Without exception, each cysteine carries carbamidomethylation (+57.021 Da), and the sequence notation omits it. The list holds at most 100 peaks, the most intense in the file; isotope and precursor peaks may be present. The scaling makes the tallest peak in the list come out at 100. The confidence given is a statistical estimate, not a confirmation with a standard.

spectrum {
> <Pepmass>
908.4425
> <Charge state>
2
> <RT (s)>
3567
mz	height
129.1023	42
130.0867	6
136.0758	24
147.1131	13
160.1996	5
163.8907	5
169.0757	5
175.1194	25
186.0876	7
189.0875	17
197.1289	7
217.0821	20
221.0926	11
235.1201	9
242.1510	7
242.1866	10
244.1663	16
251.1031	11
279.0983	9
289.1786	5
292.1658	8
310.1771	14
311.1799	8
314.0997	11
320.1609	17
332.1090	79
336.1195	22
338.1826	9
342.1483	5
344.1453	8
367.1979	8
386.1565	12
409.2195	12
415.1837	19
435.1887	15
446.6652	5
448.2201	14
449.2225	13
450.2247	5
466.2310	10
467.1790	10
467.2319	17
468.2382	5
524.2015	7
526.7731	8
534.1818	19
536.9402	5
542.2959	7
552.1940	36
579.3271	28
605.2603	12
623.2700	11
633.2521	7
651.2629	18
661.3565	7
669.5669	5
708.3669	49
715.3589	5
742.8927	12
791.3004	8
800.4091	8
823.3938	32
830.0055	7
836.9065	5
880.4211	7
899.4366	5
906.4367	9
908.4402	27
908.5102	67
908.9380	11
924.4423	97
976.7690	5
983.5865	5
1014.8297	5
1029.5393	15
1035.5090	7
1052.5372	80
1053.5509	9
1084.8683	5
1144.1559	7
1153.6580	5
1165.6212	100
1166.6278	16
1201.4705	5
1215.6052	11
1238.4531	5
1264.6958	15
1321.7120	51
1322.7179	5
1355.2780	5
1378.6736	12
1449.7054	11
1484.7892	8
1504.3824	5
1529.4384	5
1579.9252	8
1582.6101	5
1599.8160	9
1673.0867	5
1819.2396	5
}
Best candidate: SEDYGVLKTDEGIAYR [high, 99%]
Mods: none
Formula: C79H122N20O29
Monoisotopic mass: 1814.8687 Da
Matched intensity: 65%
Source protein: Peroxiredoxin-2 (PRDX2, P32119)
Residues: 112-127
Taxon: Homo sapiens
Order not shown by the fragments: S1-E2, G12-I13
Assignments: 136.0758: imm Y, 175.1194: y1, 189.0875: a2, 217.0821: b2, 221.0926: internal YG, 242.1510: internal GIA, 242.1866: internal LK, 251.1031: internal DY-CO, 279.0983: internal DY, 314.0997: b3-H2O, 320.1609: internal YGV, 332.1090: b3, 336.1195: internal DYG, 338.1826: y2, 409.2195: y3, 415.1837: internal DEGI, 435.1887: internal DYGV, 524.2015: a5, 526.7731: y9^2+, 534.1818: b5-H2O, 552.1940: b5, 579.3271: y5, 623.2700: a6, 633.2521: b6-H2O, 651.2629: b6, 661.3565: y12^2+, 708.3669: y6, 742.8927: y13^2+, 800.4091: y14^2+, 823.3938: y7, 899.4366: parent-H2O^2+, 906.4367: y8-H2O, 908.4402: parent^2+, 908.9380: parent^2+ isotope, 924.4423: y8, 1035.5090: y9-NH3, 1052.5372: y9, 1165.6212: y10, 1166.6278: y10 isotope, 1264.6958: y11, 1321.7120: y12, 1322.7179: y12 isotope, 1599.8160: y14

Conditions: The sample under study is from Homo sapiens. Experimental condition: clinical group: histologically normal; time: fetal; material: liver; extract: basic reversed-phase peptide fractionation; method: basic reversed-phase fractionation, LTQ Orbitrap Elite; fraction: 13. Fragmented using HCD.